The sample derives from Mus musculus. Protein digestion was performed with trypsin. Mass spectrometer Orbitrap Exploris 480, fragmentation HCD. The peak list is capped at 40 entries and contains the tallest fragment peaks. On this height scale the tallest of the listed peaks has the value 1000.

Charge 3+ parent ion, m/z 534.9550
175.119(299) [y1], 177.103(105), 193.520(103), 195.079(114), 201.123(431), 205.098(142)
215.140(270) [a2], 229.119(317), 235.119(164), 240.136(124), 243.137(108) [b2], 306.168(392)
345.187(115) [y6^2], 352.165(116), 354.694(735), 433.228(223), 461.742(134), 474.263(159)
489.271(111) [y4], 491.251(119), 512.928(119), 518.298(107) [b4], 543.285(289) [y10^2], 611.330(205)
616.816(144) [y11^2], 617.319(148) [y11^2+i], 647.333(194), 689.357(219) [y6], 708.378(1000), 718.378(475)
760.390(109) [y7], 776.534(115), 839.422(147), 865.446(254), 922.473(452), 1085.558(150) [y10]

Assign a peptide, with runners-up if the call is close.
LEKFPDLAAEKEGR 0.99

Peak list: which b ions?
b2 and b4.

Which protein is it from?
Coiled-coil domain-containing protein 25 (Ccdc25, Q78PG9), residues 138 to 151.

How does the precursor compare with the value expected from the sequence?
Theoretical m/z = 534.9544, thus error = +1.2 ppm.

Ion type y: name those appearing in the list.
y1, y4, y6, y7, y10 and y11.